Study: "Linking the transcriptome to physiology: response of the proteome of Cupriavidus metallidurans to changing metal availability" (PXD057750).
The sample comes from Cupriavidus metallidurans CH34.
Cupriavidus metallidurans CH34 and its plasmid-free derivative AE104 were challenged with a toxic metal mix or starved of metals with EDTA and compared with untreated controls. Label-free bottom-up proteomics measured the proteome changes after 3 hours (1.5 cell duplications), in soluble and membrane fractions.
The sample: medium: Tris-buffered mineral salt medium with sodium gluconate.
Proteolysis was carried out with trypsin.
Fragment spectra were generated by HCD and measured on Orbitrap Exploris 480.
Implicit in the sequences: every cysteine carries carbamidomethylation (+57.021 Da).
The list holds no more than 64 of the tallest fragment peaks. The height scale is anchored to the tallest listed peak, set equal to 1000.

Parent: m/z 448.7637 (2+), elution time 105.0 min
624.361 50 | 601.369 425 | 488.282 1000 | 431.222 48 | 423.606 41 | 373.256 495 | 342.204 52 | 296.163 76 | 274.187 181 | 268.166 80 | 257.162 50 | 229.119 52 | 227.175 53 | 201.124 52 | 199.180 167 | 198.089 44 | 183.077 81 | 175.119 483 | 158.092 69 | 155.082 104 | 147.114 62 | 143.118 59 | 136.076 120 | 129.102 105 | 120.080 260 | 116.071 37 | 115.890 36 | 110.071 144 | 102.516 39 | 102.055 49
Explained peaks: 175.119 -> y1 | 274.187 -> y2 | 373.256 -> y3 | 488.282 -> y4 | 601.369 -> y5 | 183.077 -> b2 | 296.163 -> b3 | 158.092 -> y1-NH3 | 257.162 -> y2-NH3 | 155.082 -> a2 | 268.166 -> a3 | 199.180 -> LL-CO internal | 201.124 -> LD-CO internal | 227.175 -> LL internal | 229.119 -> LD internal | 342.204 -> LLD internal
Best match: (pyro)-QALLDVVR (0.99)
Modified residues: cyclisation to pyroglutamate on the N-terminus
Elemental formula: C40H69N11O12
Calculated monoisotopic mass: 895.5127 Da
Error: +0.1 ppm
Share of listed intensity explained: 76%
Bonds covered: 6 of 7
Order not shown by the fragments: Q1-A2